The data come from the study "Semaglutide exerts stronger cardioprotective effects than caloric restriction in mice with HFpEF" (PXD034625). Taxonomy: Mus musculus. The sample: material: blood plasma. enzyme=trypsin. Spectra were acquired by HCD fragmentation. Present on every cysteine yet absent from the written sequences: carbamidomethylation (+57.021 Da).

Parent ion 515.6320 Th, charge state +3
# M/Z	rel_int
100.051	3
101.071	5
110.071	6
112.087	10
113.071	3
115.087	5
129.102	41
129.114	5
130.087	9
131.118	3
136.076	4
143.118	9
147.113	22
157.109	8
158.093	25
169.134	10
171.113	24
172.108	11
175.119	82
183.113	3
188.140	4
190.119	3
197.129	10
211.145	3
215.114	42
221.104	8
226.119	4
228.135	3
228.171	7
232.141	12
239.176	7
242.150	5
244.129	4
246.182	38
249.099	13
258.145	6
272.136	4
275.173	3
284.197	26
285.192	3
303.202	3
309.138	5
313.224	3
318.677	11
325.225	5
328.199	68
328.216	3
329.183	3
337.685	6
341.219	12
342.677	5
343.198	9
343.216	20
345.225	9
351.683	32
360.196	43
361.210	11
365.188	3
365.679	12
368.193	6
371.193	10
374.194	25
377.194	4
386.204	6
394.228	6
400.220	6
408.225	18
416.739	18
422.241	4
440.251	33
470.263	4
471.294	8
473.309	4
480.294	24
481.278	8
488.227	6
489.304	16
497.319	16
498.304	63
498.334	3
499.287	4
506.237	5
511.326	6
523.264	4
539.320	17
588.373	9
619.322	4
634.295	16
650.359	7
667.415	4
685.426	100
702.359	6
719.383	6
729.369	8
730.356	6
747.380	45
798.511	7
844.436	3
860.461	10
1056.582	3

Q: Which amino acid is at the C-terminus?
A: It is lysine (K).

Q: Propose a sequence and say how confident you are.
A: (-17.03)-QHKEQLLPVKDVK - near certain, 99%

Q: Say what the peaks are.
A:
ion	m/z
y6	685.43
b6	747.38
y1-H2O	129.10
y2	246.18
internal-PVKD	440.25
b6²⁺	374.19
y1	147.11
y6²⁺	343.22
internal-PVKDV	539.32
b5	634.30
y4	489.30
b2	249.10
b6-NH3²⁺	365.68
y3	361.21
b7	860.46
internal-EQL	371.19
y3-H2O	343.20
y1-NH3	130.09
y5	588.37
a2	221.10
y4-H2O	471.29
b6-H2O	729.37
y2-H2O	228.17
y7	798.51
b11²⁺	650.36
internal-KEQ-H2O	368.19
internal-KEQ	386.20
imm(H)	110.07
a6	719.38
b4-H2O	488.23
b6-NH3	730.36
y9-H2O²⁺	511.33
b4	506.24
b5-NH3²⁺	309.14
imm(Q)	101.07
internal-PVK	325.23
internal-KEQL	499.29
b3	377.19
internal-HKEQ	523.26
y6-H2O	667.42
b6-H2O²⁺	365.19
b9	1056.58

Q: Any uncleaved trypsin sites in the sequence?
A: 2: after K3 and K10.

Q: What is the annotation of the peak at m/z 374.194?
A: The signal at m/z 374.194 is annotated b6²⁺: the first 6 residues (QHKEQL), charge 2+.

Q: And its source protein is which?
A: Complement factor B (Cfb, P04186), residues 614 to 626 (shared; other genes: 1).

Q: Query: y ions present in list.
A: y1, y2, y3, y4, y5, y6 and y7.